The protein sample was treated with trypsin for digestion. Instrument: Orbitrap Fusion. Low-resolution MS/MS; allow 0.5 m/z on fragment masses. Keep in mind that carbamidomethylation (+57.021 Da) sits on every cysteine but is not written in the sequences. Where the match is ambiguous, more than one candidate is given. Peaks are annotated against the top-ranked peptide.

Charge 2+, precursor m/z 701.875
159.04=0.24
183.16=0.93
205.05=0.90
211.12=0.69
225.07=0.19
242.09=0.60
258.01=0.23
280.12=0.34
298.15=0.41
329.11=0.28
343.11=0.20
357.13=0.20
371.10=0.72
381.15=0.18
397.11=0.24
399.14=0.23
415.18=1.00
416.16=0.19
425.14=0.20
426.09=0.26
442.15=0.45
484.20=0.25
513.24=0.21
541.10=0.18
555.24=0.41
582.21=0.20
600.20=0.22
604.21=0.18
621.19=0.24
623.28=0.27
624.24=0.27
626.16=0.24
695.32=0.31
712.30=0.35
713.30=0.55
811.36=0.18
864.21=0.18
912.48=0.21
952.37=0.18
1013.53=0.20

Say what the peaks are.
205.05 → y2
415.18 → y4
242.09 → b2
371.10 → b3
484.20 → b4
555.24 → b5
626.16 → b6
713.30 → b7
397.11 → y4-H2O
225.07 → b2-NH3
695.32 → b7-H2O
343.11 → a3
416.16 → y4 M+1

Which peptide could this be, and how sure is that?
LQELAASSSTPISV
Confidence in the match: high

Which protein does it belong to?
Peptide chain release factor 1 (prfA, Q110D7), residues 356 to 369.

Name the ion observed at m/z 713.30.
Peak m/z 713.30 -> b7: the first 7 residues (LQELAAS), charge 1+.